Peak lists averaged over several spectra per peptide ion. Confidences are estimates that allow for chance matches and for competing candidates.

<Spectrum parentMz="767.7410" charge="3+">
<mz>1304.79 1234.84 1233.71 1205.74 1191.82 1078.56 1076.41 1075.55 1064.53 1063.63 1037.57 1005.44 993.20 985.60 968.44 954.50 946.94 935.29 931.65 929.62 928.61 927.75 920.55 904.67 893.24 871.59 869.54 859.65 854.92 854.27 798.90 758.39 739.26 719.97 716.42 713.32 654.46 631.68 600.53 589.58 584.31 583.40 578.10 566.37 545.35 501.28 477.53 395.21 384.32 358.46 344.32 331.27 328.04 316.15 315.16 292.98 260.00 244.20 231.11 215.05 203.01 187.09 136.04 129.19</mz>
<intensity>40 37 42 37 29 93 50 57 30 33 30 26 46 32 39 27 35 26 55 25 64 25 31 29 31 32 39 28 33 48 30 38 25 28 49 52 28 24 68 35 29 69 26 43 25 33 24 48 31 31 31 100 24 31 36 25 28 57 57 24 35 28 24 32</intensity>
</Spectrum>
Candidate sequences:
1. QLQN(+0.98)VAAQDVSAFSQIVAVSPK [90%]
PTMs: deamidation on N4; Theoretical neutral mass: 2300.2012 Da; Matched intensity: 32%; Protein: HTH-type transcriptional regulatory protein TyrR (tyrR, P07604); Residues: 191-212; Taxon: Escherichia coli
Annotation: 244.20 -> y2 | 331.27 -> y3 | 501.28 -> y5 | 600.53 -> y6 | 713.32 -> y7 | 928.61 -> y9 | 1075.55 -> y10 | 1233.71 -> y12 | 859.65 -> y17++ | 292.98 -> b5++ | 854.27 -> b8 | 578.10 -> b11++ | 129.19 -> y1-H2O | 927.75 -> b18-H2O++ | 929.62 -> y9 iso1 | 1076.41 -> y10 iso1 | 1234.84 -> y12 iso1

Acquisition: organism=Escherichia coli. The fragmentation method was HCD. Fragments were measured at unit resolution, so match them within 0.5 m/z.